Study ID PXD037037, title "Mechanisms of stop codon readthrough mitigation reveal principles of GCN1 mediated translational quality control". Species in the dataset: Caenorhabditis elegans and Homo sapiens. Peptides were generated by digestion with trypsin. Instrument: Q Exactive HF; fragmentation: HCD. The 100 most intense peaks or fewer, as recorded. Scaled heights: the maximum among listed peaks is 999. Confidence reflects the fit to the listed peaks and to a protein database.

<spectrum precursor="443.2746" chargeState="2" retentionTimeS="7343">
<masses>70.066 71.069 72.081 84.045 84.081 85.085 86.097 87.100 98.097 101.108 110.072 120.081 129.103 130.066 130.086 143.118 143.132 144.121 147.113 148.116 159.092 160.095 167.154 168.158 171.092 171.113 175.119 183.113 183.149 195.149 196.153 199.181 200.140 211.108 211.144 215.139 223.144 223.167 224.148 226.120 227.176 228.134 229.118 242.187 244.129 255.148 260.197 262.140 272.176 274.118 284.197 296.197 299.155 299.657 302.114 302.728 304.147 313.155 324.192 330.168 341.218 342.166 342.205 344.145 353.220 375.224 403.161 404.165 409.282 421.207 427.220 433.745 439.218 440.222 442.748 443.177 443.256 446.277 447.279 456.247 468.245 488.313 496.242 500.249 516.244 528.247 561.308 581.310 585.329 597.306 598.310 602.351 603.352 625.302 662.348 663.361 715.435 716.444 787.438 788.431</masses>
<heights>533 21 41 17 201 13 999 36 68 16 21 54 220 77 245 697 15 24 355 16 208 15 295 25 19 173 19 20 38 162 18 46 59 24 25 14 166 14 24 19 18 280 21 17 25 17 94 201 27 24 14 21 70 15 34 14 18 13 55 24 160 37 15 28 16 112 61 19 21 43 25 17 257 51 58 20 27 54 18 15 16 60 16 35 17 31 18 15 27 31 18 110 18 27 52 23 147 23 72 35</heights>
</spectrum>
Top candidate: GLLNLIDK (98%)
Elemental formula: C40H72N10O12; Intensity explained: 55%; Precursor neutral mass: 884.535 Da; Residues whose order the peaks leave open: G1-L2
Interpreted peaks:
  84.081 immonium K-NH3
  85.085 immonium K-NH3 iso1
  86.097 immonium L/I
  87.100 immonium L/I iso1
  101.108 immonium K
  129.103 y1-H2O
  130.086 y1-NH3
  143.118 a2
  144.121 a2 iso1
  147.113 y1
  148.116 y1 iso1
  171.113 b2
  199.181 LL-CO internal
  200.140 LN-CO internal
  227.176 LL internal
  228.134 LN internal
  229.118 ID internal
  244.129 y2-H2O
  262.140 y2
  284.197 b3
  341.218 LLN internal
  342.205 LID internal
  375.224 y3
  456.247 NLID internal
  488.313 y4
  585.329 y5-NH3
  602.351 y5
  603.352 y5 iso1
  715.435 y6
  716.444 y6 iso1